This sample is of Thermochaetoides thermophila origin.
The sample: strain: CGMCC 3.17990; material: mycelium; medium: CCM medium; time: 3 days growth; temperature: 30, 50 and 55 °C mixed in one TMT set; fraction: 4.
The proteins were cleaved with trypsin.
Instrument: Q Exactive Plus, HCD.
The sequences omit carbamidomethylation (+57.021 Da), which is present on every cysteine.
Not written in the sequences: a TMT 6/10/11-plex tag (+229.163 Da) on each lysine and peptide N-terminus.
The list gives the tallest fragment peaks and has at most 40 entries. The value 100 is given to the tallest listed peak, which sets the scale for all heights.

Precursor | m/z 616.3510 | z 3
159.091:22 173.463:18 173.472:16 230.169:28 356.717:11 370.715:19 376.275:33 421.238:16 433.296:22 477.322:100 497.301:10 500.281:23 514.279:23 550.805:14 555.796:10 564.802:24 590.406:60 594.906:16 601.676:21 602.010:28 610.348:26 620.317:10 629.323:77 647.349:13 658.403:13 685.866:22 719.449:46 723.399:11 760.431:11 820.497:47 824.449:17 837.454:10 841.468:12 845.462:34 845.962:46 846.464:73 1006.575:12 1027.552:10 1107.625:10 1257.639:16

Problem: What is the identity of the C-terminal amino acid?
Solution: Lysine (K).

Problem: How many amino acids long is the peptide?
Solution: 11 residues.

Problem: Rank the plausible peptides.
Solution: {"RQPETWTEITK": "very strong"}

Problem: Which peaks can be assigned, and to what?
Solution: 159.091 is W immonium, 230.169 is tag ion, 370.715 is b4(2+), 376.275 is y1, 421.238 is b5(2+), 477.322 is y2, 497.301 is b2-NH3, 514.279 is b6(2+), 555.796 is b7-H2O(2+), 564.802 is b7(2+), 590.406 is y3, 610.348 is parent-H2O(3+), 620.317 is b8-H2O(2+), 629.323 is b8(2+), 685.866 is b9(2+), 719.449 is y4, 723.399 is b4-NH3, 820.497 is y5, 824.449 is b5-NH3, 841.468 is b5, 1006.575 is y6, 1027.552 is b6, 1107.625 is y7, 1257.639 is b8

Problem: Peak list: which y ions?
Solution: y1, y2, y3, y4, y5, y6 and y7.

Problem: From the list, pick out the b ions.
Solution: b4, b5, b6, b7, b8 and b9.

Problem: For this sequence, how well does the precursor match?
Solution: The error is -2.3 ppm relative to the theoretical m/z of 616.3524.

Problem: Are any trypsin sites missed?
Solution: The sequence shows 1: after R1.